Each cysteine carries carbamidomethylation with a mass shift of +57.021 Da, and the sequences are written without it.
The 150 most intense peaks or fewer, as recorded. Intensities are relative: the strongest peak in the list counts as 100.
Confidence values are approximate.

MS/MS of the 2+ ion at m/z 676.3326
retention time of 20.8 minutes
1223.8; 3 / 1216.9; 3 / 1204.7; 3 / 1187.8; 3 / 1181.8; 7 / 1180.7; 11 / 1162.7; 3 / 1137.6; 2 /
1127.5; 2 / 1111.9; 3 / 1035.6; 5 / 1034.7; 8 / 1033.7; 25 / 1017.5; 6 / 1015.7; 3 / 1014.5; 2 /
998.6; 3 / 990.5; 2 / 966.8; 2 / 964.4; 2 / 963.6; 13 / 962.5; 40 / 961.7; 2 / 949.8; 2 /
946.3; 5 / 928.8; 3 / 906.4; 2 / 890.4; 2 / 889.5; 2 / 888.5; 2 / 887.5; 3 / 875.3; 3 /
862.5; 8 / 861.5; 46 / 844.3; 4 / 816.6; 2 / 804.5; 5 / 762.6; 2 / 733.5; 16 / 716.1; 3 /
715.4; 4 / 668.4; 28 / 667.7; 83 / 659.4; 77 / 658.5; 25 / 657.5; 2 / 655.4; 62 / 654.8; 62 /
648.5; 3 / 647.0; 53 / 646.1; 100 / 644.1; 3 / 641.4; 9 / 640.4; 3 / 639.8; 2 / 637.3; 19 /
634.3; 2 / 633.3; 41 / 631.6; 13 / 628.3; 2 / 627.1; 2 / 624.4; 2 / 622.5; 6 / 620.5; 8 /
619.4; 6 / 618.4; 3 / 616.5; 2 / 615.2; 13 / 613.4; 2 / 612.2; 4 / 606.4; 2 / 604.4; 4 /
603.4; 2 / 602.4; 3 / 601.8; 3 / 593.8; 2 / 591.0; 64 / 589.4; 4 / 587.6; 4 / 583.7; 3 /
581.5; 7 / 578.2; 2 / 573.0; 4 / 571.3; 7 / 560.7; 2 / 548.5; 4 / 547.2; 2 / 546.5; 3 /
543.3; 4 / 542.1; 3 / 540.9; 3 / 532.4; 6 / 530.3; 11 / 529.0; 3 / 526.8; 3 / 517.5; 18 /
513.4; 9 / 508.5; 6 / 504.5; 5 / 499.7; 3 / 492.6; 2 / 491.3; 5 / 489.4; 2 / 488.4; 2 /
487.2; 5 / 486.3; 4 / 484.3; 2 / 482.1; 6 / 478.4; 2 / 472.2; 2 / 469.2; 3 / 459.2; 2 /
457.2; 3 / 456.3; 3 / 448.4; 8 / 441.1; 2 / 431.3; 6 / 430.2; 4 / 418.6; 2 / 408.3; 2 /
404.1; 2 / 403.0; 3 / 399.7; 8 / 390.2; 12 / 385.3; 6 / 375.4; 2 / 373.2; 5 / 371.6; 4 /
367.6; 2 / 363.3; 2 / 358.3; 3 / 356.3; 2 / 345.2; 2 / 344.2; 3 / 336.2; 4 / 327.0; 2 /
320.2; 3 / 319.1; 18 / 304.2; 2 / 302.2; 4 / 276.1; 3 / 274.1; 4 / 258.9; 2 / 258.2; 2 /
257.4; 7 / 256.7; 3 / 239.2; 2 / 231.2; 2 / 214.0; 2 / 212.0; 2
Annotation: 532.4 (y4); 733.5 (y6); 804.5 (y7); 861.5 (y8); 962.5 (y9); 1033.7 (y10); 517.5 (y10 2+); 1180.7 (y11); 591.0 (y11 2+); 319.1 (b2); 390.2 (b3); 491.3 (b4); 385.3 (y3-H2O); 302.2 (b2-NH3); 373.2 (b3-NH3); 530.3 (b5-H2O); 667.7 (precursor-H2O 2+); 862.5 (y8 13C); 963.6 (y9 13C); 1034.7 (y10 13C); 1181.8 (y11 13C)
Assignment: [Carbamyl]-QFATGANSEQKK
Est. probability: 0.90
Mods: carbamylation on the N-terminus | Theoretical neutral mass: 1350.6528 Da | Precursor error: -1.6 ppm | Intensity explained: 32% | Backbone bonds with an ion: 7 of 11 | Source protein: 5-methyltetrahydropteroyltriglutamate--homocysteine methyltransferase (metE, P80877) | Position in protein: 387-398 | Organism: Bacillus subtilis | Precursor neutral mass: 1350.651 Da | Stretches of unproven order: N7-S8, E9-K12

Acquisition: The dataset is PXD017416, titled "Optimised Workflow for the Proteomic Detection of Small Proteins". The sample analysed here came from Bacillus subtilis subsp. subtilis str. 168. Sample details: strain: 168 trp+; material: cells; extract: Lys-C digest; method: LTQ Orbitrap Elite, CID. Frag. method: CID. Fragment tolerance: 0.5 m/z.